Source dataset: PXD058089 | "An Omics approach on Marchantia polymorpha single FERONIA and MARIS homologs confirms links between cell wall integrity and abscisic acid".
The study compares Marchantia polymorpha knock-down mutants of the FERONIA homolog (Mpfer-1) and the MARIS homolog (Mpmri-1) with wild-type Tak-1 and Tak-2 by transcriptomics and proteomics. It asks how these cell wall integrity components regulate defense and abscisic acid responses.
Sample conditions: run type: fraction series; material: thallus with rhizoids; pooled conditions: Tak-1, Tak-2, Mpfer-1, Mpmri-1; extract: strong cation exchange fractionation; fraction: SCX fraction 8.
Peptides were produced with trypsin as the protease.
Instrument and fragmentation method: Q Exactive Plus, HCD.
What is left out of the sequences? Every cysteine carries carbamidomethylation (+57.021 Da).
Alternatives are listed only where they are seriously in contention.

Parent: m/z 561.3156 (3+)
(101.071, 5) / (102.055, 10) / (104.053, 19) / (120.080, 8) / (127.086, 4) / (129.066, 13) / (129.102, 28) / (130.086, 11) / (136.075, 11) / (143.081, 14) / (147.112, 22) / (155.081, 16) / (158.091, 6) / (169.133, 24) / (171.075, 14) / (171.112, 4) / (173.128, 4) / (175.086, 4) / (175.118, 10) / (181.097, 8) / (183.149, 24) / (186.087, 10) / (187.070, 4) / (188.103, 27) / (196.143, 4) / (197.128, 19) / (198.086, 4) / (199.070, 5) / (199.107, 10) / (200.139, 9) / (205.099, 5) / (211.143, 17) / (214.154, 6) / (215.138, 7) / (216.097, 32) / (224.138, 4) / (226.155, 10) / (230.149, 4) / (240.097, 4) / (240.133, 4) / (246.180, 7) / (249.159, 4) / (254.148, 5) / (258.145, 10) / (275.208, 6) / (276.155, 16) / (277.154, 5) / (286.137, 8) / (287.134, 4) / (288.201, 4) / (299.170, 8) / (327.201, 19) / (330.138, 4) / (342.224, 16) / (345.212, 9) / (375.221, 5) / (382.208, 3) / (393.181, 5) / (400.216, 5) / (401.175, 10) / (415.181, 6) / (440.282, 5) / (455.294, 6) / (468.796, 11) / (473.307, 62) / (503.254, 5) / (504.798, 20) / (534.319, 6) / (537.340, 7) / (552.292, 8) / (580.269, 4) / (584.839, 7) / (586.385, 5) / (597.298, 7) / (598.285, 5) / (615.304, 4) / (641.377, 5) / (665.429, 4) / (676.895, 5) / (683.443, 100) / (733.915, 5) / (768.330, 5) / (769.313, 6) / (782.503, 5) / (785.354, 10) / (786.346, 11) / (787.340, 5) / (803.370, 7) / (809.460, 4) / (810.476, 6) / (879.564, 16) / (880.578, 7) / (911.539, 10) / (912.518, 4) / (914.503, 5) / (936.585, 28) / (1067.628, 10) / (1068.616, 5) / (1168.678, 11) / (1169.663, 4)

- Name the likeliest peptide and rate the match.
  NTNALTMGPVPLPTKK (firm, 99%)

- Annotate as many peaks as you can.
  683.443  y6
473.307  y4
216.097  b2
936.585  y9
129.102  y1-H2O
188.103  a2
169.133  internal-PV-CO
183.149  internal-PL-CO
147.112  y1
327.201  internal-PTK
104.053  imm. M
197.128  internal-PV
211.143  internal-PL
342.224  y6²⁺
879.564  y8
155.081  internal-GP
468.796  y9²⁺
130.086  y1-NH3
786.346  b8-NH3
1168.678  y11
785.354  b8-H2O
401.175  b4
186.087  internal-NA
199.107  internal-PT
1067.628  y10
181.097  internal-PT-H2O
299.170  internal-NAL
584.839  y11²⁺
537.340  internal-PLPTK
597.298  b6-H2O
803.370  b8
215.138  internal-LT
275.208  y2
455.294  y4-H2O
534.319  y10²⁺
158.091  internal-NA-CO
586.385  y5
782.503  y7
254.148  internal-GPV
199.070  b2-NH3
641.377  y12²⁺
676.895  y13²⁺
733.915  y14²⁺
440.282  y8²⁺
598.285  b6-NH3
400.216  internal-TNAL
665.429  y6-H2O
127.086  internal-GP-CO
330.138  b3
615.304  b6
287.134  internal-TNA
198.086  b2-H2O
171.112  internal-PT-CO
230.149  internal-TK

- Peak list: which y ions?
  y1, y2, y4, y5, y6, y7, y8, y9, y10, y11, y12, y13 and y14.

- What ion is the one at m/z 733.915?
  m/z 733.915 is identified as y14²⁺, representing the last 14 residues (NALTMGPVPLPTKK), charge 2+.